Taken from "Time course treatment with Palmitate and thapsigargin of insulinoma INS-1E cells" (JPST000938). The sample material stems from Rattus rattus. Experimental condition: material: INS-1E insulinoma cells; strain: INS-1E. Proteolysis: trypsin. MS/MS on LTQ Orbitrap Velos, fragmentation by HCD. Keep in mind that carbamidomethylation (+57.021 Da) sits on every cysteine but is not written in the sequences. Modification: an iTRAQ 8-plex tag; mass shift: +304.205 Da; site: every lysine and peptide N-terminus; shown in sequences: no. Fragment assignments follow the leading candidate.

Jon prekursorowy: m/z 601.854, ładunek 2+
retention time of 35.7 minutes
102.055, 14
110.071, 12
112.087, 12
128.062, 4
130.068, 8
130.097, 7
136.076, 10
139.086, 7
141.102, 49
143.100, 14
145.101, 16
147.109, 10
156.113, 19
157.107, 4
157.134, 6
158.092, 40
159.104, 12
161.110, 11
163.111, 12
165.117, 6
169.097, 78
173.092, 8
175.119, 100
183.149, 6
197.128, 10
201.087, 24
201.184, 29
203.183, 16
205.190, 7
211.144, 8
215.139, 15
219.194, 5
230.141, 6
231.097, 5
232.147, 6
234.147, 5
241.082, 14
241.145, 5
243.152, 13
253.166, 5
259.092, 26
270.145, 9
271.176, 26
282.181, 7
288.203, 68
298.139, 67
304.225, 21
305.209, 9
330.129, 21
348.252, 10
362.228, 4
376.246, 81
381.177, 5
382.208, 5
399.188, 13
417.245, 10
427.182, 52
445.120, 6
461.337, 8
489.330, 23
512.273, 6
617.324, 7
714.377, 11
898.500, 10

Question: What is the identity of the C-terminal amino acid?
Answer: R (arginine).

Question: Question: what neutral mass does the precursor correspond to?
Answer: It is 1201.693 Da, since (m/z − 1.00728) × 2 gives that value.

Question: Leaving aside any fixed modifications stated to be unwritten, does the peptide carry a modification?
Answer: Negative.

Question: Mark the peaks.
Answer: 175.119: y1 | 376.246: b1 | 288.203: y2 | 298.139: PAE internal | 427.182: PAEE internal | 158.092: y1-NH3 | 271.176: y2-NH3 | 489.330: b2 | 330.129: AEE internal | 102.055: immonium E | 112.087: immonium R-NH3 | 714.377: y6 | 417.245: y3 | 348.252: a1 | 305.209: whole tag | 461.337: a2 | 282.181: LPA internal | 617.324: y5 | 157.107: y1-H2O

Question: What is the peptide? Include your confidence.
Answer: ALPAEEIR [99%]